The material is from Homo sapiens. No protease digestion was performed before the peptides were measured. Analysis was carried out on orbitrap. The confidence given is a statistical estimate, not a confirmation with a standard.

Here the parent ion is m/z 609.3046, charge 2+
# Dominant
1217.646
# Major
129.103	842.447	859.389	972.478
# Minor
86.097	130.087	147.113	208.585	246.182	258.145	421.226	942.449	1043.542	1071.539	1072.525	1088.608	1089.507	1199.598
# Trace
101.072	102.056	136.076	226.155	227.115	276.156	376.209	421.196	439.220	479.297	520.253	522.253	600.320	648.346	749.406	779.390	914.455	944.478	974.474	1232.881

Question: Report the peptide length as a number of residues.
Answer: 9 residues in total.

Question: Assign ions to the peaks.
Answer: 102.06 imm E, 129.10 y1-H2O, 130.09 y1-NH3, 136.08 imm Y, 147.11 y1, 227.12 b2-NH3, 258.15 y2-H2O, 276.16 y2, 439.22 y3, 520.25 b4, 648.35 b5, 779.39 b6, 914.46 a7, 942.45 b7, 974.47 y7

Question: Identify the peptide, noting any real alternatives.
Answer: SRFEKMYEK
ID confidence: 99%
Likely co-fragmented peptide: ERSGVNSELVK (2+, m/z 609.33): 246.18 y2, 859.39 b8, 972.48 b9, 1071.54 b10, 1088.61 y10